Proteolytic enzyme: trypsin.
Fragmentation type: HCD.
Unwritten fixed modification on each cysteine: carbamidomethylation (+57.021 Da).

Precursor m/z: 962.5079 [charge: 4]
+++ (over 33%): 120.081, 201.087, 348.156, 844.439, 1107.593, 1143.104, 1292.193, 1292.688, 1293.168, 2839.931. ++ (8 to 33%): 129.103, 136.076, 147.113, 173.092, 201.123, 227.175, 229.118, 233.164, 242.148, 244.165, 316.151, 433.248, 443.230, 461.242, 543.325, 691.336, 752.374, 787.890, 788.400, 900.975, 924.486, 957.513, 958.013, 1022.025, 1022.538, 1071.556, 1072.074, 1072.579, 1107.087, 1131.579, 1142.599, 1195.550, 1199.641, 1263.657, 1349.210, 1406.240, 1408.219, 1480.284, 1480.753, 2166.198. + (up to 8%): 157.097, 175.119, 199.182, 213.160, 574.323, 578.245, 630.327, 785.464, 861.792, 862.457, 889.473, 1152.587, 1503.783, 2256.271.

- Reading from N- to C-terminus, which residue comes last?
  R (arginine).

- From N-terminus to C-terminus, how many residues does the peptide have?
  Its length is 35 residues.

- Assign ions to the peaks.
  m/z 175.119: y1 +R
m/z 543.325: y5
m/z 752.374: y13 2+
m/z 787.890: y14 2+ +A
m/z 844.439: y15 2+ +L
m/z 900.975: y16 2+ +L
m/z 957.513: y17 2+ +L
m/z 1022.025: y18 2+ +E
m/z 1071.556: y19 2+ +V
m/z 1107.087: y20 2+ +A
m/z 1142.599: y21 2+ +A
m/z 1263.657: y23 2+ +EL
m/z 1292.193: y24 2+ +G
m/z 861.792: y24 3+
m/z 1406.240: y26 2+ +DI
m/z 201.087: b2 +EA
m/z 348.156: b3 +F
m/z 461.242: b4 +I
m/z 574.323: b5 +L
m/z 889.473: b8 +SDL
m/z 443.230: b4-H2O
m/z 173.092: a2
m/z 958.013: precursor-H2O 4+
m/z 199.182: internal IL-CO
m/z 201.123: internal LS
m/z 227.175: internal IL
m/z 229.118: internal DL
m/z 242.148: internal AAV
m/z 316.151: internal LSD
m/z 120.081: imm(F)
m/z 1107.593: y20 2+ M+1
m/z 1143.104: y21 2+ M+1
m/z 1292.688: y24 2+ M+1

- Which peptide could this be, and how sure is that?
  EAFILSDLFDIGELAAVELLLAGEHQQPHFPGLTR
Certainty: near certain, 99%

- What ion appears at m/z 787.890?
  m/z 787.890, ion y14 2+, the last 14 residues (AGEHQQPHFPGLTR), charge 2+.

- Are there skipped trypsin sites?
  Zero missed sites.

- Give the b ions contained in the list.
  b2, b3, b4, b5 and b8.